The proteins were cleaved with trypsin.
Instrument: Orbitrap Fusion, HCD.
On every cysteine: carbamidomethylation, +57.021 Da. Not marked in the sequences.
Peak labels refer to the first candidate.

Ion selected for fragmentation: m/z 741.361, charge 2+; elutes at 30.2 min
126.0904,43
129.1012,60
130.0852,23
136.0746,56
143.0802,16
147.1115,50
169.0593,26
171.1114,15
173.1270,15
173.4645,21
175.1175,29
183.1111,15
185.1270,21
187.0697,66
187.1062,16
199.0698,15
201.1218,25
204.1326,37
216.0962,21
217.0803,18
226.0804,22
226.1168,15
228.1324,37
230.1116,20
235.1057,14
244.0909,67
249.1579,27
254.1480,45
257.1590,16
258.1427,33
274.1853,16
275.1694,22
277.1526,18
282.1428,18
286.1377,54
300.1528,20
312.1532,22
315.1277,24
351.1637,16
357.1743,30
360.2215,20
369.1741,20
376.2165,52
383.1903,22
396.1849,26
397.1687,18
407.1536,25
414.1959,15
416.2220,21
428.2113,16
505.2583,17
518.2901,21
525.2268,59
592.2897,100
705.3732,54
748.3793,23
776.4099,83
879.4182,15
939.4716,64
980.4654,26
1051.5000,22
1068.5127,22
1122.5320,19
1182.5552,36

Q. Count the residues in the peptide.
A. It contains 13 residues.

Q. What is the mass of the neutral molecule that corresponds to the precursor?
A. (m/z − 1.00728) × 2 = 1480.707 Da.

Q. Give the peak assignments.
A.
m/z 592.29: y5
m/z 776.41: y7
m/z 244.09: int(NE)
m/z 187.07: b2
m/z 939.47: y8
m/z 129.10: y1-H2O
m/z 525.23: b5-H2O
m/z 136.07: immonium Y
m/z 705.37: y6
m/z 376.22: y3
m/z 147.11: y1
m/z 228.13: int(IN)
m/z 1182.56: y10
m/z 258.14: y2-NH3
m/z 357.17: int(INE)
m/z 169.06: b2-H2O
m/z 396.18: b4-H2O
m/z 201.12: int(IS)
m/z 407.15: int(NEY)
m/z 130.09: y1-NH3
m/z 1068.51: y9
m/z 226.08: int(NE-H2O)
m/z 275.17: y2
m/z 216.10: int(NE-CO)
m/z 185.13: int(AI)
m/z 230.11: int(TQ)
m/z 300.15: b3
m/z 217.08: int(SE)
m/z 397.17: b4-NH3
m/z 282.14: b3-H2O
m/z 505.26: y4
m/z 257.16: y2-H2O
m/z 414.20: b4
m/z 199.07: int(SE-H2O)
m/z 171.11: int(GI)
m/z 173.13: int(IS-CO)
m/z 183.11: int(IS-H2O)
m/z 235.11: int(YA)

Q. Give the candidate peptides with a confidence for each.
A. EGINEYAISETQK
Estimated probability: 0.99

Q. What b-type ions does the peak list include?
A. b2, b3 and b4.

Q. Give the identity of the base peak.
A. For m/z 592.2897, the assignment is y5: the last 5 residues (SETQK), charge 1+.

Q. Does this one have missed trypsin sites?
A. No.